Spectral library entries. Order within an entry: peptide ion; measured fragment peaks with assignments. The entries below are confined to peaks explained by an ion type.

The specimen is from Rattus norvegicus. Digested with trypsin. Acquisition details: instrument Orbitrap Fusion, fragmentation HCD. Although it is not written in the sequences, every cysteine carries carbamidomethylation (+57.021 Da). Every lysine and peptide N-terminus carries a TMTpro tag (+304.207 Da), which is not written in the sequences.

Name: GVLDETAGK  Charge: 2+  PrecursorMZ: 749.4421
m/z: 305.214; ab: 87; ann: tag ion
m/z: 362.236; ab: 53; ann: b1
m/z: 433.309; ab: 25; ann: a2
m/z: 451.320; ab: 100; ann: y1
m/z: 461.304; ab: 52; ann: b2
m/z: 508.342; ab: 46; ann: y2
m/z: 574.389; ab: 17; ann: b3
m/z: 579.378; ab: 34; ann: y3
m/z: 680.426; ab: 24; ann: y4
m/z: 689.415; ab: 60; ann: b4
m/z: 740.437; ab: 44; ann: precursor-H2O++
m/z: 791.459; ab: 17; ann: y5-H2O
m/z: 809.469; ab: 17; ann: y5
m/z: 818.457; ab: 27; ann: b5
m/z: 919.503; ab: 19; ann: b6
m/z: 1047.558; ab: 26; ann: b8
ID confidence: 99%